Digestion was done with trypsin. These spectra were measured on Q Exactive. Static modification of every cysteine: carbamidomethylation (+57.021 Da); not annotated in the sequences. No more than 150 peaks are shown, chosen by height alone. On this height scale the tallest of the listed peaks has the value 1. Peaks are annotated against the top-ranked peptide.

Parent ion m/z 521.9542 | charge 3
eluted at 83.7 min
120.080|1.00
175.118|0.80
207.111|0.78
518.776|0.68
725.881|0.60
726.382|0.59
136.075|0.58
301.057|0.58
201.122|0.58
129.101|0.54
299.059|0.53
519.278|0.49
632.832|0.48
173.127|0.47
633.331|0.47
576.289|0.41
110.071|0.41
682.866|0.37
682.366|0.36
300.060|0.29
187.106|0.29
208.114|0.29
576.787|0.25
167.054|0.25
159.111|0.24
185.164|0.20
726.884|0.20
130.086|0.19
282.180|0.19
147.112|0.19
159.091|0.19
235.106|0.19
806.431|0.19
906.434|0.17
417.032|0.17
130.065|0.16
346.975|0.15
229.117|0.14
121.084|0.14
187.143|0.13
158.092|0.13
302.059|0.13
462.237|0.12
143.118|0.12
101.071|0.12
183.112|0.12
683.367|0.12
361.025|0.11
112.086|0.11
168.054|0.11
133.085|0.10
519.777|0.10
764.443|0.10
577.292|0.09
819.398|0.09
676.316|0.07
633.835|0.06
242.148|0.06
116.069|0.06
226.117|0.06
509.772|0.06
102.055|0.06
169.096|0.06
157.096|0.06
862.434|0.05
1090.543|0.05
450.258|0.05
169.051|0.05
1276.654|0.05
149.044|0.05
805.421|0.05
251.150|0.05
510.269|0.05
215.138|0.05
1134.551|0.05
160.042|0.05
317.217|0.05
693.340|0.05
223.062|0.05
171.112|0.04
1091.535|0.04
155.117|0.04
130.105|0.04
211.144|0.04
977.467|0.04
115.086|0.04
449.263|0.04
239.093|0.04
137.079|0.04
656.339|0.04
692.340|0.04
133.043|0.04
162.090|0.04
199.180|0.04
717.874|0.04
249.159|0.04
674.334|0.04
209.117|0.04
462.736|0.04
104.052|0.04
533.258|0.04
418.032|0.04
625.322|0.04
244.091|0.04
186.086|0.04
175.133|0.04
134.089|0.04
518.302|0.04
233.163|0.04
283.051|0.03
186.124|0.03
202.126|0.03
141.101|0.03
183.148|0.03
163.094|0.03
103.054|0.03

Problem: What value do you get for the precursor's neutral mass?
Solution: That works out to 1562.841 Da: (m/z − 1.00728) × 3.

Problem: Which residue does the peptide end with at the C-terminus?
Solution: Arginine, written R.

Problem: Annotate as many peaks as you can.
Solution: 175.118 y(1); 462.237 y(7)++; 518.776 y(8)++; 576.289 y(9)++; 632.832 y(10)++; 682.366 y(11)++; 725.881 y(12)++; 201.122 b(2); 158.092 y(1)-NH3; 656.339 y(5)-NH3; 819.398 y(6)-NH3; 906.434 y(7)-NH3; 509.772 y(8)-H2O++; 1134.551 y(9)-NH3; 183.112 b(2)-H2O; 282.180 b(3)-H2O; 173.127 a(2); 112.086 Imm-R-NH3; 136.075 Imm-Y; 137.079 Imm-Y isotope; 202.126 b(2) isotope; 462.736 y(7)++ isotope; 510.269 y(8)-H2O++ isotope; 519.278 y(8)++ isotope; 519.777 y(8)++ 2nd isotope; 576.787 y(9)++ isotope; 577.292 y(9)++ 2nd isotope; 633.331 y(10)++ isotope; 633.835 y(10)++ 2nd isotope; 682.866 y(11)++ isotope; 683.367 y(11)++ 2nd isotope; 726.382 y(12)++ isotope; 726.884 y(12)++ 2nd isotope

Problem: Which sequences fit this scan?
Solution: LSVLDLSYNRLDR [0.99]

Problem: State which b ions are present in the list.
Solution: b2.